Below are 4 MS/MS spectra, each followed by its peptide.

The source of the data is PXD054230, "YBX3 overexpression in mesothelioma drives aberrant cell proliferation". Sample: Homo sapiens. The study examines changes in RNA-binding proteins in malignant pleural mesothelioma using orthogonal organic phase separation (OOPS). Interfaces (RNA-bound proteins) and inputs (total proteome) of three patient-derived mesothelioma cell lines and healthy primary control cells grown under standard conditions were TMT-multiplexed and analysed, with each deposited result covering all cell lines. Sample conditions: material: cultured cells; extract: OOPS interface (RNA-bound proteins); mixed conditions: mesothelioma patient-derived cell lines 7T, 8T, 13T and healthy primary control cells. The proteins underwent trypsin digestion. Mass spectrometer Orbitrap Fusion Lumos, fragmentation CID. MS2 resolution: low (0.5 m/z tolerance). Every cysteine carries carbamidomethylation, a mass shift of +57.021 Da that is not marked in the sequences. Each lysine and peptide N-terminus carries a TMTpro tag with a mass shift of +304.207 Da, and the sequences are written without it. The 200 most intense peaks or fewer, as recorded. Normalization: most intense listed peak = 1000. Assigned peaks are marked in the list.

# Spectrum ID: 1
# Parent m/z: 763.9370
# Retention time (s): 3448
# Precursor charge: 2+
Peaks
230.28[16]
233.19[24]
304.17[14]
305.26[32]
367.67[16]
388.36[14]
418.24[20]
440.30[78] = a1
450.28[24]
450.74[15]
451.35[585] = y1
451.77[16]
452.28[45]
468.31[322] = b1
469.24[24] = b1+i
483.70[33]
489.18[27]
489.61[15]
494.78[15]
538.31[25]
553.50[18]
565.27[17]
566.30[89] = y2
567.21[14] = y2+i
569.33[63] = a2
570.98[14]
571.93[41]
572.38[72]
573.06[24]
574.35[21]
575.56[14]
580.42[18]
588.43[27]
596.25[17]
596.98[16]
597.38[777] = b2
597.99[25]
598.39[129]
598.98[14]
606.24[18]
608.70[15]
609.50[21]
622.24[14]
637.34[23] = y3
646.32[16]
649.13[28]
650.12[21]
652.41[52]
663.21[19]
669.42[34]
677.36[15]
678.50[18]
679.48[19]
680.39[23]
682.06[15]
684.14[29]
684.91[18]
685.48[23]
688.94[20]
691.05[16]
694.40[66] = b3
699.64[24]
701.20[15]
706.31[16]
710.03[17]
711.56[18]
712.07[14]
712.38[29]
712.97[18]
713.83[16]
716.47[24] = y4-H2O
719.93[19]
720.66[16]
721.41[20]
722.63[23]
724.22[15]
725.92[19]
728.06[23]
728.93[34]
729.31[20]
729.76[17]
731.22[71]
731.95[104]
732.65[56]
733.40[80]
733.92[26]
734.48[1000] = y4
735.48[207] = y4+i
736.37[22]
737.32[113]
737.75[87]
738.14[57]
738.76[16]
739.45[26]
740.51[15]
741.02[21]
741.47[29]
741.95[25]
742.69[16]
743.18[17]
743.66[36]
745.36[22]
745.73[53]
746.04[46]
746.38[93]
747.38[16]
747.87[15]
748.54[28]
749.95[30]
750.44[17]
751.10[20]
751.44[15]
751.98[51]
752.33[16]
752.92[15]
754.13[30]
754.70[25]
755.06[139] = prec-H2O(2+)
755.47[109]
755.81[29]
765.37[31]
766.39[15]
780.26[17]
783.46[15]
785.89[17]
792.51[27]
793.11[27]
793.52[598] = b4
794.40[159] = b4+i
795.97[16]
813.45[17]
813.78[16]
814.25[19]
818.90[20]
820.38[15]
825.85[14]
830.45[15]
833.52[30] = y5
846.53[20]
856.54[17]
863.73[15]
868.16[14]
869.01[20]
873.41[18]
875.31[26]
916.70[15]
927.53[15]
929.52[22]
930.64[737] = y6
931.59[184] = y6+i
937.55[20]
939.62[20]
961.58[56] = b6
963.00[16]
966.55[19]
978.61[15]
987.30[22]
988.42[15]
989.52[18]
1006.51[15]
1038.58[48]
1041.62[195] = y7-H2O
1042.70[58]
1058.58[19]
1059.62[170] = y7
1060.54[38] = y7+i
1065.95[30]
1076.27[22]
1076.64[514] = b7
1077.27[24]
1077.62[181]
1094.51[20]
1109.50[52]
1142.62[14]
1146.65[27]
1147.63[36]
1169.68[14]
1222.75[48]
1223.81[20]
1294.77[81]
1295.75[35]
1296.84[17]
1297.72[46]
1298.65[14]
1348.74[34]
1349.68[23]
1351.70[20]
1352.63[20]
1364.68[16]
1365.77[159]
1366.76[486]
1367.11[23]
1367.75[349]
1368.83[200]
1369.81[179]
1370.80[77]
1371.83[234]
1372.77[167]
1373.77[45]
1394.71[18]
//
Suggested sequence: YEPVPADK - 0.99

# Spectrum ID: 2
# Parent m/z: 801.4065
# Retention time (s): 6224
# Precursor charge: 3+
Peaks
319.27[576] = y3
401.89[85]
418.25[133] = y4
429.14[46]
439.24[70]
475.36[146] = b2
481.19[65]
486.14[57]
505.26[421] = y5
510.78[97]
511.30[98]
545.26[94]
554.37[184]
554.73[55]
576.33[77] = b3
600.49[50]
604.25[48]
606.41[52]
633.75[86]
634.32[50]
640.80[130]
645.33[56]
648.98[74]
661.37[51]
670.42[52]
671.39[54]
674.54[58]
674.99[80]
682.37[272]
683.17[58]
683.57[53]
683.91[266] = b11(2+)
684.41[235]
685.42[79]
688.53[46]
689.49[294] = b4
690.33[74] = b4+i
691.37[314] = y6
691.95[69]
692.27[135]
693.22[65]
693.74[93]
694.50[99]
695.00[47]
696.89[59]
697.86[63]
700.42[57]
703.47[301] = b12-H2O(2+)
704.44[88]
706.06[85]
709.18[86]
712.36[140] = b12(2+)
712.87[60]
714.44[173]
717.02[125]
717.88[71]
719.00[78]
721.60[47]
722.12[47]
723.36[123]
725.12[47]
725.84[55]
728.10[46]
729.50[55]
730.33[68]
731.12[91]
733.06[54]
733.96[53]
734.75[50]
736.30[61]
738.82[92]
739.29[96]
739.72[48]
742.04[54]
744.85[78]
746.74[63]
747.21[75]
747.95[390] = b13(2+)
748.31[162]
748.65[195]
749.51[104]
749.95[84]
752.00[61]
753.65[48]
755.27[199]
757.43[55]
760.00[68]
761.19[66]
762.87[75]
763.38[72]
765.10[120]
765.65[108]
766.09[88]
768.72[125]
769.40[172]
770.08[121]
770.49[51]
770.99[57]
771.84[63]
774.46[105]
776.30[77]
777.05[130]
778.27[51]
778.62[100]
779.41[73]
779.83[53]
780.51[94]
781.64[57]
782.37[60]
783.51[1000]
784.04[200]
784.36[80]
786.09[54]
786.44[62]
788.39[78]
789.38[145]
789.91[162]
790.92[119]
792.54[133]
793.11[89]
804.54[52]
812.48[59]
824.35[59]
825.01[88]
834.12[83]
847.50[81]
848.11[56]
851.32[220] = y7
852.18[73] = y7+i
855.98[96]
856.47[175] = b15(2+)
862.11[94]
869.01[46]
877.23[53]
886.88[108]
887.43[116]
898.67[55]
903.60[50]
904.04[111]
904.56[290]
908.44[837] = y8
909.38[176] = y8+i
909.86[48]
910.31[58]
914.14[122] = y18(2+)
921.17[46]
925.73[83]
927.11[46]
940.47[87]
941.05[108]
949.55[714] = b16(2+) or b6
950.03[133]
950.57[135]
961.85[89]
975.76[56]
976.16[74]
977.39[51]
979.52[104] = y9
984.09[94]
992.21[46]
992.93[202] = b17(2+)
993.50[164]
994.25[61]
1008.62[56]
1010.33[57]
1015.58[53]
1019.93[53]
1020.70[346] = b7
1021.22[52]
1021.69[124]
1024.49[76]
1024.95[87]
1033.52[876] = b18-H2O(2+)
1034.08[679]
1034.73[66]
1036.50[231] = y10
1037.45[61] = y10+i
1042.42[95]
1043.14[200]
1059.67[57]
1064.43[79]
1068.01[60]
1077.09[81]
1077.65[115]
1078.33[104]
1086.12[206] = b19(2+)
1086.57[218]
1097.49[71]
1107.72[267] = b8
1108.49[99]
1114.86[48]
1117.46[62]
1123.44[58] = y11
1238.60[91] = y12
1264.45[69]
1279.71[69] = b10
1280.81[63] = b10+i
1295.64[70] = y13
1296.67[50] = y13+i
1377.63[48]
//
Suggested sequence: GLTLLFASGDSGAGCWSVSGR - 0.99

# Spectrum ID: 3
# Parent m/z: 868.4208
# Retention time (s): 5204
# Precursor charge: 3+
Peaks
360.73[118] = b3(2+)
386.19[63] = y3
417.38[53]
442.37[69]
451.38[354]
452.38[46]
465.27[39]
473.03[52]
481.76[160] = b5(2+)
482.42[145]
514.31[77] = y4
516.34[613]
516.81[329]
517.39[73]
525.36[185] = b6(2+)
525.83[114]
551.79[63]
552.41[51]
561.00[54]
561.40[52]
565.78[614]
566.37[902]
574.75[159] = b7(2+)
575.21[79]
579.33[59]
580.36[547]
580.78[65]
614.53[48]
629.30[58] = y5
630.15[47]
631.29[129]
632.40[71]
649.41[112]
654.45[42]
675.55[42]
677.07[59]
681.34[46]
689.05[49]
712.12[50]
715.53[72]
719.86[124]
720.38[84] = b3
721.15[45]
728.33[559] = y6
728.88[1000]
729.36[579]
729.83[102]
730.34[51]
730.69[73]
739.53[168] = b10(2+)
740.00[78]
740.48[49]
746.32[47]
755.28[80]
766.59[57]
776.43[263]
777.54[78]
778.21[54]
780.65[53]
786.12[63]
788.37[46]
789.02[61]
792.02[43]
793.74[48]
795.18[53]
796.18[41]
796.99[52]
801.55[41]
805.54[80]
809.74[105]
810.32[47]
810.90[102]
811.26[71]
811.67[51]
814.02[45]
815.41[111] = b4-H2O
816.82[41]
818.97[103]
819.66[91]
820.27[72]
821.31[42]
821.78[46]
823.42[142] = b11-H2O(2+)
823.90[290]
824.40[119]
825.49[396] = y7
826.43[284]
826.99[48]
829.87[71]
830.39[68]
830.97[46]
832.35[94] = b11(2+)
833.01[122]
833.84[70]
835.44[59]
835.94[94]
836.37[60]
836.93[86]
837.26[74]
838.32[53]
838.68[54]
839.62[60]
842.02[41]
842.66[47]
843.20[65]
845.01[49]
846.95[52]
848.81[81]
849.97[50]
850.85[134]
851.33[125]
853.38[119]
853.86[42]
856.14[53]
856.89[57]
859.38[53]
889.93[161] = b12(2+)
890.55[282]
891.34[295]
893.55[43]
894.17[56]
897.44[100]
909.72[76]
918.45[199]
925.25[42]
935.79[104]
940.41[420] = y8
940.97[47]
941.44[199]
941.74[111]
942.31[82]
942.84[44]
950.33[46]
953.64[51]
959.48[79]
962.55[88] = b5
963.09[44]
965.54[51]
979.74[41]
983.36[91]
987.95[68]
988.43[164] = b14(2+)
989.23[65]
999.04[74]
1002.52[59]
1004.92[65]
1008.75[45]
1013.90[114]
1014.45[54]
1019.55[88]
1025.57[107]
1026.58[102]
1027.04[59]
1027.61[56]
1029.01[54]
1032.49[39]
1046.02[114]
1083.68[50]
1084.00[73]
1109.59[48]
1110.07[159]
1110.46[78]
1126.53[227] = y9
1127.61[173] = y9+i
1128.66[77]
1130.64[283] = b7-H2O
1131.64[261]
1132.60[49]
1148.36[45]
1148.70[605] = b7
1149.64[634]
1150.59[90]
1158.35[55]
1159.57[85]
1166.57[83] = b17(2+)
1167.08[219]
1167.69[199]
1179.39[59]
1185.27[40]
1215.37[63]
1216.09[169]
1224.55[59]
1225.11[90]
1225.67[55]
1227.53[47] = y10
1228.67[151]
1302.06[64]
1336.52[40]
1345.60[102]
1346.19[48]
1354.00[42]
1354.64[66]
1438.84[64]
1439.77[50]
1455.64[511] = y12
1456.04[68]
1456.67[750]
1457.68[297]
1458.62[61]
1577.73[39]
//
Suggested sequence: HYDLESVPMTWDPVDQNPR - 0.99

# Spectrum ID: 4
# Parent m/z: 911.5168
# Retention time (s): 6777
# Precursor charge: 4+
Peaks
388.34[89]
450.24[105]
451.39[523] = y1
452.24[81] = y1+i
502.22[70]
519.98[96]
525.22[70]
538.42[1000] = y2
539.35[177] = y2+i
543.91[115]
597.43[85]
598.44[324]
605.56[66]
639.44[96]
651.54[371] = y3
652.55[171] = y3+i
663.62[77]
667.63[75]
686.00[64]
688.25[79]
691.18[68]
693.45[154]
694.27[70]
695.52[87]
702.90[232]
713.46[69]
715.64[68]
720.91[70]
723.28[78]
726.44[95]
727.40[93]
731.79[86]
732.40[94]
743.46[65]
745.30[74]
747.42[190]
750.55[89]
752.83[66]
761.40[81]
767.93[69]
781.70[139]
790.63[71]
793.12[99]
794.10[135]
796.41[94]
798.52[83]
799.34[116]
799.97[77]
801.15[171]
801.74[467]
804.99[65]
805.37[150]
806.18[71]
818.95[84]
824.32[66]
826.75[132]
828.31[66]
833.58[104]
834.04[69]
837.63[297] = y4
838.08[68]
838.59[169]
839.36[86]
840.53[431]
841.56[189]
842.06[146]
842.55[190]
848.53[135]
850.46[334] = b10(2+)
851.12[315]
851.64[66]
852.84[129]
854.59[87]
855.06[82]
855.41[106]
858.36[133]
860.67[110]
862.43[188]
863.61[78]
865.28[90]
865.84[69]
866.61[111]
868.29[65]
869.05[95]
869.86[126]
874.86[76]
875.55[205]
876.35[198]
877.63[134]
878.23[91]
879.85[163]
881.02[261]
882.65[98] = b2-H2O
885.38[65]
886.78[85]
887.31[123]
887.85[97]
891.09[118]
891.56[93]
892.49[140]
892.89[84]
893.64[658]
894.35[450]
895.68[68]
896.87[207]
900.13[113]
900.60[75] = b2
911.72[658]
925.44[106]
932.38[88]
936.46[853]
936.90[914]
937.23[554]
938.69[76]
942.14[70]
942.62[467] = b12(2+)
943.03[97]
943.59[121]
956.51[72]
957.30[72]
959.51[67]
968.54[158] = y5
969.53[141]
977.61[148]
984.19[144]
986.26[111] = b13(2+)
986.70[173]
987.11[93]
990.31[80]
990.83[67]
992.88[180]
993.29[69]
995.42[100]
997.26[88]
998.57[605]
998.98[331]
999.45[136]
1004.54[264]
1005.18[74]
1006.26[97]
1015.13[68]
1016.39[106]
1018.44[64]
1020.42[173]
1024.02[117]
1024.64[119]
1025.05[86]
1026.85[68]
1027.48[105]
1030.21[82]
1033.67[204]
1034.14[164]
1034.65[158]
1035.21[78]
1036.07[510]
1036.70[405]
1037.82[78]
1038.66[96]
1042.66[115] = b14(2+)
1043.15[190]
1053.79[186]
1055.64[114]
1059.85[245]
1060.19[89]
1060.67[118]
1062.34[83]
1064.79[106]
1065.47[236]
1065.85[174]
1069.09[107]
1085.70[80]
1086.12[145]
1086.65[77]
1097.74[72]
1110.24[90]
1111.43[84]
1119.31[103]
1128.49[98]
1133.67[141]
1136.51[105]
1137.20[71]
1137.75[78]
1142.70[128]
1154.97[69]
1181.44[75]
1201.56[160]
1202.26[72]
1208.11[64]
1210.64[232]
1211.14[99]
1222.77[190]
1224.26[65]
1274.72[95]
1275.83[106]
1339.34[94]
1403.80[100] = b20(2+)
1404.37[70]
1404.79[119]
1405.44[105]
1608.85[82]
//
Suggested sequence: KYSVWIGGSILASLSTFQQMWISK - 0.99